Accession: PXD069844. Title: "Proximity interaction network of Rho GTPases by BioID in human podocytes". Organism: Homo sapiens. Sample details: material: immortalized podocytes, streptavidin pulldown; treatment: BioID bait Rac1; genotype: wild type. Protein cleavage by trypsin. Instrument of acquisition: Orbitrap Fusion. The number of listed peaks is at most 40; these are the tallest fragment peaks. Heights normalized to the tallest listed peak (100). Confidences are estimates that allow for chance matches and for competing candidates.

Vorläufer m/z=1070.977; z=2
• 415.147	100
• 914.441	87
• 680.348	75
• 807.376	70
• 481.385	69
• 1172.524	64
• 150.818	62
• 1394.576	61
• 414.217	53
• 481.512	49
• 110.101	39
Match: (-17.03)-QSTDLPTGWEEAYTFEGAR, probability 90%
Calculated monoisotopic mass: 2139.9385 Da
Explained intensity: 62%
Bonds covered: 5 of 18
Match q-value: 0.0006
Species: Homo sapiens
Ion assignments: y4-H2O = 414.217 | b4 = 415.147 | y6 = 680.348 | y14 2+ = 807.376 | y8 = 914.441 | y10 = 1172.524